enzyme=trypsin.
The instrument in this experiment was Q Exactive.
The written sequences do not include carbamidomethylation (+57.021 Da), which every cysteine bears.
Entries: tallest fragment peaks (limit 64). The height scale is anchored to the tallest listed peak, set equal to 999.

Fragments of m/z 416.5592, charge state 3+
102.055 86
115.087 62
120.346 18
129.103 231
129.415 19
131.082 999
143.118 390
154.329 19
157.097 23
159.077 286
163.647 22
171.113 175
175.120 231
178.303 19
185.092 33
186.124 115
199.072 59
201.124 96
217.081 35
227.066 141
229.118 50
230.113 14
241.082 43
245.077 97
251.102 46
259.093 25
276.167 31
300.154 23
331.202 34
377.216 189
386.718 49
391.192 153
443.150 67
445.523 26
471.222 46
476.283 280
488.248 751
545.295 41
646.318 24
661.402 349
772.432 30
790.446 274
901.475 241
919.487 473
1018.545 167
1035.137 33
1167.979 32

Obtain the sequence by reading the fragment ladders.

Precursor m/z = 416.5592, charge = 3+, neutral mass = 1246.656 Da.

y series, read from the C-terminus, beginning at water plus a proton (19.018):
y1 175.120: +156.102 = R
y2 276.167: +101.047 = T
y3 377.216: +101.049 = T
y4 476.283: +99.067 = V
y6 661.402: +185.119 = possibly G + K
y7 790.446: +129.044 = E
y8 919.487: +129.041 = E
y9 1018.545: +99.058 = V
Subtract the last y ion from the whole peptide (MH+): 229.12 = possibly Q + T

From a start of one proton (1.007), the b ions read from the N-terminal end:
b2 159.077: +158.070 = possibly A + S, or G + T
b3 230.113: +71.036 = A

Partial sequence: (158.070 Da)AVEE(185.119 Da)VTTR.

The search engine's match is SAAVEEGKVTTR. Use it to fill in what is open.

Gap 158.070 -> SA (158.069)
Gap 185.119 -> GK (185.116)
Total: 1246.652 Da calculated, 1246.656 Da from the precursor.

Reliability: 99%
Assigned peaks: imm(E) 102.055 | a2 131.082 | internal AV-CO 143.118 | b2 159.077 | internal AV 171.113 | y1 175.120 | internal GK 186.124 | internal VT 201.124 | internal VE 229.118 | b3 230.113 | internal EE-H2O 241.082 | internal EE 259.093 | y2 276.167 | internal AVE 300.154 | y6(2+) 331.202 | y3 377.216 | y7-H2O(2+) 386.718 | y4 476.283 | y10(2+) 545.295 | y6 661.402 | y7-H2O 772.432 | y7 790.446 | y8-H2O 901.475 | y8 919.487 | y9 1018.545